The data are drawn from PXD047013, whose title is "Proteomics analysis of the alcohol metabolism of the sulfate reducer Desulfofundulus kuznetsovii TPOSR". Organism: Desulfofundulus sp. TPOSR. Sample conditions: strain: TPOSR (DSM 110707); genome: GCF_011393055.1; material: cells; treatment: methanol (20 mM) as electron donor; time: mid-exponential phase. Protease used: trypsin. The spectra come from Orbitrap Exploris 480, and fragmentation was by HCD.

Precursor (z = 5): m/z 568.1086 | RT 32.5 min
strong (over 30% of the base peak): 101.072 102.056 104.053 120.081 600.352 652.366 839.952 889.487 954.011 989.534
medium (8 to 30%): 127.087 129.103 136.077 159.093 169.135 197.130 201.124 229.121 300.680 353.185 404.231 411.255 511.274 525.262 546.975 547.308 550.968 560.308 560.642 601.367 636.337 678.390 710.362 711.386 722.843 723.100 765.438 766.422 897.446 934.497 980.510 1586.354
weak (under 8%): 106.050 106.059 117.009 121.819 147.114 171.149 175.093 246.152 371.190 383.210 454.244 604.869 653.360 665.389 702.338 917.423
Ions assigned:
ion	m/z
Imm-Q	101.072
Imm-E	102.056
Imm-M	104.053
Imm-F	120.081
y(1)-H2O	129.103
y(1)	147.114
Imm-W	159.093
int(PV-CO)	169.135
int(PV)	197.130
y(2)-NH3	201.124
int(VE)	229.121
y(5)^2	300.680
int(PVW)	383.210
y(3)	404.231
b(7)^2	411.255
int(PVWA)	454.244
b(13)^3	511.274
b(14)^3	560.308
b(14)^3 isotope	560.642
y(5)	600.352
b(16)^3	636.337
y(6)-NH3	711.386
b(13)^2	766.422
b(14)^2	839.952
b(15)^2	889.487
b(16)^2	954.011
b(17)-H2O^2	980.510
b(17)^2	989.534
Rank 1: IKVHELTPEERQAFVEAMQPVWAK [fairly confident]
PTMs: none; Chemical formula: C129H202N34O36S; Mass error: +11.4 ppm; Matched intensity: 69%; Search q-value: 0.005; Protein match: C4-dicarboxylate-binding protein DctP (SAMN02745219_01625, A0A1M6G534); Residues: 299-322; Precursor neutral mass: 2835.507 Da